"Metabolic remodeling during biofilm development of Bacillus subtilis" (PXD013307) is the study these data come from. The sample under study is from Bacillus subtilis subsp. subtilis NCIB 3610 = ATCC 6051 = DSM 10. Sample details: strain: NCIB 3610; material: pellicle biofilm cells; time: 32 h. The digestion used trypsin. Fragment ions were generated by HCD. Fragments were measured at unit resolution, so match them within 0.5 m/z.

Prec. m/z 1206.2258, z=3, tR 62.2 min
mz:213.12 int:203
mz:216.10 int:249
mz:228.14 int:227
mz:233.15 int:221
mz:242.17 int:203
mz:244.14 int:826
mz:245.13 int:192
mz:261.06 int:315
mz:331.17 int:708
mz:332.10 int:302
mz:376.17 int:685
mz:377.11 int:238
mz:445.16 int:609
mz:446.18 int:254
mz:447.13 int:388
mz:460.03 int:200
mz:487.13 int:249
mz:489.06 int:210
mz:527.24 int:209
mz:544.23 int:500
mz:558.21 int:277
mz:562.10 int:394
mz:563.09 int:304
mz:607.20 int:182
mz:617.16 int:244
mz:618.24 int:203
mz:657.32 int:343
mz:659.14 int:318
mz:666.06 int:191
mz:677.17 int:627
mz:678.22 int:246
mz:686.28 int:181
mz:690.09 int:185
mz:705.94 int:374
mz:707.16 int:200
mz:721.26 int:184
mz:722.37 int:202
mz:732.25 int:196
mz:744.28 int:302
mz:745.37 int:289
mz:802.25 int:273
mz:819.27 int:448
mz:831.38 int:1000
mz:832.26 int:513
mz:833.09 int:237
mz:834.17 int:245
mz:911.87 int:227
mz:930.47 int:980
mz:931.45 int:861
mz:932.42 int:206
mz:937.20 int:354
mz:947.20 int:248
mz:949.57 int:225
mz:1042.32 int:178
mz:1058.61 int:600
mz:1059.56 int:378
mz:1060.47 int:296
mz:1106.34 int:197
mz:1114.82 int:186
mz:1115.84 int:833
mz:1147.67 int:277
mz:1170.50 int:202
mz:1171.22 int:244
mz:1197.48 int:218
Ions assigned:
| m/z | ion |
|---|---|
| 244.14 | y2 |
| 331.17 | y3 |
| 445.16 | y4 |
| 544.23 | y5 |
| 657.32 | y6 |
| 744.28 | y7 |
| 831.38 | y8 |
| 930.47 | y9 |
| 1058.61 | y10 |
| 1114.82 | y20++ |
| 216.10 | b2 |
| 819.27 | b7 |
| 947.20 | b8 |
| 527.24 | y5-NH3 |
| 802.25 | b7-NH3 |
| 446.18 | y4 iso1 |
| 832.26 | y8 iso1 |
| 1059.56 | y10 iso1 |
Top hit: NTDPDYLQSLLQPYDADDMEAYQVSSLVNSPK [0.98]
Modified residues: none
Precursor mass error: -0.2 ppm
Bond coverage: 13 of 31
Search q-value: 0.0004
Source protein: Abasic site processing protein YoqW (yoqW, O31916)
Neutral mass: 3615.656 Da